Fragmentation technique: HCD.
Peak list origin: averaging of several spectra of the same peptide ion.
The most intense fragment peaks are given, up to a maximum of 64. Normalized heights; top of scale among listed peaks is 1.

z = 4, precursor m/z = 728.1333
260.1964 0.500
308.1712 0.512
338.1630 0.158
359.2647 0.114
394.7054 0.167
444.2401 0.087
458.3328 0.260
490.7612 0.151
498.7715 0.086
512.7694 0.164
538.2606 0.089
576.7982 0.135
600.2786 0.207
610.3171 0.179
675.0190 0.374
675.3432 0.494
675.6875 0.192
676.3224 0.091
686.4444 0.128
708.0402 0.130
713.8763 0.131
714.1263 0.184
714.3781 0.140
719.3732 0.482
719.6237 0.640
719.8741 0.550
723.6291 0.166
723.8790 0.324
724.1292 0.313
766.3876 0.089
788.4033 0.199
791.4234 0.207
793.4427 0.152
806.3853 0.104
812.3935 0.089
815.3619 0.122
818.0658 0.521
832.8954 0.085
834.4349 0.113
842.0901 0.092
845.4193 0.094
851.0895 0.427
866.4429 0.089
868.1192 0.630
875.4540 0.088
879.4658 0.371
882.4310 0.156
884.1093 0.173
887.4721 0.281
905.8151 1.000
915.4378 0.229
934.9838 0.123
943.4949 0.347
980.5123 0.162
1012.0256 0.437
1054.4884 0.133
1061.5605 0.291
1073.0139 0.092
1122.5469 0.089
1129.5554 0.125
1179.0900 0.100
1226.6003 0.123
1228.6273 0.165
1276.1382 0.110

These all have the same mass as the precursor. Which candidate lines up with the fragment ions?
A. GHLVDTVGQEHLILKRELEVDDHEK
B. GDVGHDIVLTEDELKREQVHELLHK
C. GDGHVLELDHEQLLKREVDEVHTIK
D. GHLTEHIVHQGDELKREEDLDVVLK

Answer D: GHLTEHIVHQGDELKREEDLDVVLK. The matched b and y ions number 3 for A, 1 for B, 2 for C and 29 for D.

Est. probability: 0.98
Annotated peaks: y(2) at 260.20; y(3) at 359.26; y(4) at 458.33; y(6) at 686.44; y(13) 2+ at 793.44; y(15) 2+ at 879.47; y(16) 2+ at 943.49; y(17) 2+ at 1012.03; y(17) 3+ at 675.02; y(18) 2+ at 1061.56; y(18) 3+ at 708.04; y(20) 3+ at 791.42; y(21) 3+ at 834.43; y(22) 3+ at 868.12; y(23) 3+ at 905.82; y(24) 4+ at 713.88; b(3) at 308.17; b(5) at 538.26; b(6) 2+ at 338.16; b(7) at 788.40; b(7) 2+ at 394.71; b(8) at 887.47; b(8) 2+ at 444.24; b(9) 2+ at 512.77; b(10) 2+ at 576.80; b(21) 2+ at 1226.60; b(21) 3+ at 818.07; b(22) 2+ at 1276.14; b(22) 3+ at 851.09; b(23) 3+ at 884.11; y(16)-NH3 2+ at 934.98; precursor-H2O 4+ at 723.63; precursor-NH3 4+ at 723.88; y(17) 3+ 13C at 675.34; y(17) 3+ 13C2 at 675.69; y(24) 4+ 13C at 714.13; y(24) 4+ 13C2 at 714.38; precursor-NH3 4+ 13C at 724.13